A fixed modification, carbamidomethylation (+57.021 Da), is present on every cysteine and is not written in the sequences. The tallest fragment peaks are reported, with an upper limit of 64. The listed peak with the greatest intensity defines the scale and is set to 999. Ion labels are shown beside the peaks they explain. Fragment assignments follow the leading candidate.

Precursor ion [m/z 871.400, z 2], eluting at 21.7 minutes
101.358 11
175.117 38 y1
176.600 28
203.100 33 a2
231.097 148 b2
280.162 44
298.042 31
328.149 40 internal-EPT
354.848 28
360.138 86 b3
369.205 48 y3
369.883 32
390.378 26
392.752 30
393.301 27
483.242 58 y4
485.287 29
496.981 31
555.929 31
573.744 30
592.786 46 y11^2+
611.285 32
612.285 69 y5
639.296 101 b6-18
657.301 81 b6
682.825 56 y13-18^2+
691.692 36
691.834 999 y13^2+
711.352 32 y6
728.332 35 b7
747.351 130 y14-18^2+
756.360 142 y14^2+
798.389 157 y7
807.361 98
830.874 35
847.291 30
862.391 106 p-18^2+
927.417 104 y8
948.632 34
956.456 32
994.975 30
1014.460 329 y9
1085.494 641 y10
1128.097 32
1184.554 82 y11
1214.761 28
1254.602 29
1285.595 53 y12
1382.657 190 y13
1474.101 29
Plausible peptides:
* TEEPTVASESVENGHR, secure
Modifications: none
Molecular formula: C70H112N22O30
Calculated mass: 1740.7915 Da
Measured neutral mass: 1740.785 Da
Residues whose order the peaks leave open: T1-E2, G14-H15

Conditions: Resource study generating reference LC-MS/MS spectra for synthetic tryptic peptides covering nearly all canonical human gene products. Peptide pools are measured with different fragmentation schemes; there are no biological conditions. The sample: run type: standard. The data were collected using HCD fragmentation. Material: synthetic peptides.